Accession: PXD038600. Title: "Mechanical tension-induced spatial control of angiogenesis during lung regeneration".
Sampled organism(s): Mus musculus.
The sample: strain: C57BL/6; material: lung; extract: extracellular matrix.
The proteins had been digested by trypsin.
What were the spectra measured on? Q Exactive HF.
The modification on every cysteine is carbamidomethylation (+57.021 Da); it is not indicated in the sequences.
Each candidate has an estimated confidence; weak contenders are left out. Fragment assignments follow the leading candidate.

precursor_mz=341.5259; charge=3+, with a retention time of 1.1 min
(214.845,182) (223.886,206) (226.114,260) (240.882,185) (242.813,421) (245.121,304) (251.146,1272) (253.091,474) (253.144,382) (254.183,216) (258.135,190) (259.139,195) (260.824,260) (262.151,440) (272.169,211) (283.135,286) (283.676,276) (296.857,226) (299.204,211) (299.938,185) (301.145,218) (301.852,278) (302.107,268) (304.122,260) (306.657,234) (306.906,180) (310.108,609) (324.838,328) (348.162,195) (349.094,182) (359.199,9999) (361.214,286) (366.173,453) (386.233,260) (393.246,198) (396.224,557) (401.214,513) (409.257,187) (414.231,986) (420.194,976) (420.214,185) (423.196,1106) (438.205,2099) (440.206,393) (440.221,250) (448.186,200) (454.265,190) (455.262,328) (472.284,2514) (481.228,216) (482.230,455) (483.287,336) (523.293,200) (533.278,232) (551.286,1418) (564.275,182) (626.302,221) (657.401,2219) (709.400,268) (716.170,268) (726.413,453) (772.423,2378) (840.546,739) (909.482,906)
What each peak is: 245.121 (y2-NH3), 251.146 (b2), 253.091 (internal-HN[Deamidated]), 262.151 (y2), 299.204 (internal-GKL), 348.162 (b3-H2O), 359.199 (y3), 366.173 (b3), 414.231 (internal-N[Deamidated]GKL), 423.196 (b4), 438.205 (internal-HN[Deamidated]GK), 454.265 (y4-H2O), 455.262 (y4-NH3), 472.284 (y4), 523.293 (a5), 533.278 (b5-H2O), 551.286 (b5), 657.401 (y6), 772.423 (y7), 909.482 (y8)
Peptide candidates:
- LHN[Deamidated]GKLPSR [0.99]
Chemical formula: C44H75N15O13
Theoretical neutral mass: 1021.5669 Da
Bond coverage: 7 of 8
Protein's organism: Mus musculus
Residues the ladder does not order: S8-R9